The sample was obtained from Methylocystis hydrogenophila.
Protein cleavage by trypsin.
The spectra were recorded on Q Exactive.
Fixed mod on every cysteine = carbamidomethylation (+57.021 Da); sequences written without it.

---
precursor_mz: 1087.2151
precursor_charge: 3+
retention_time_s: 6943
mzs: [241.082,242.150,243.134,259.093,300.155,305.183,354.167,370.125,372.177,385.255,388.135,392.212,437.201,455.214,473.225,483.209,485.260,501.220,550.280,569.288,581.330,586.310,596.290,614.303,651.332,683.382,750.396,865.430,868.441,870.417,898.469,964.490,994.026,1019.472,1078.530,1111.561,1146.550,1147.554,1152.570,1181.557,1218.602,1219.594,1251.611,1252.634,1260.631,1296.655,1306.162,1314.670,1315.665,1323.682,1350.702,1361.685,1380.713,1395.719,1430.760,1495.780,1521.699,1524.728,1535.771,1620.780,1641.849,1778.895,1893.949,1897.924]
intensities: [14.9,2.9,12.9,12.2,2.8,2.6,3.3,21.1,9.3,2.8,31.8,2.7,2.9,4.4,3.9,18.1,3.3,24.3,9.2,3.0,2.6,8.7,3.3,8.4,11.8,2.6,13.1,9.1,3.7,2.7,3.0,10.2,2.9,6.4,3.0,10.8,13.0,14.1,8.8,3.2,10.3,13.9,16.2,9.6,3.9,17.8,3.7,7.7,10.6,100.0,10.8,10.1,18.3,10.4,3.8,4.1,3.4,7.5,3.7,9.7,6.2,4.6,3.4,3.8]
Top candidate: EEELLPIGAEITADHFVVGQFVDVTGTSTGK 0.99
Elemental formula: C145H227N35O50
Calculated mass: 3258.6296 Da
Precursor error: -1.9 ppm
Matched intensity: 66%
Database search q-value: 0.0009
Order taken from the database: P6-I7, G8-A13, F16-V17, G19-Q20, G26-T27, T29-K31
Peak annotations: 241.082 [b2-H2O]; 242.150 [int. IGA]; 243.134 [int. EL]; 259.093 [b2]; 305.183 [y3]; 354.167 [int. EEL-H2O]; 370.125 [b3-H2O]; 372.177 [int. EEL]; 388.135 [b3]; 392.212 [y4]; 473.225 [a4]; 483.209 [b4-H2O]; 485.260 [int. EELL]; 501.220 [b4]; 550.280 [y6]; 581.330 [int. PIGAEI]; 586.310 [a5]; 596.290 [b5-H2O]; 614.303 [b5]; 651.332 [y7]; 750.396 [y8]; 865.430 [y9]; 964.490 [y10]; 1111.561 [y11]; 1218.602 [y24++]; 1296.655 [y13]; 1314.670 [y26-H2O++]; 1323.682 [y26++]; 1395.719 [y14]; 1641.849 [y16]; 1778.895 [y17]; 1893.949 [y18]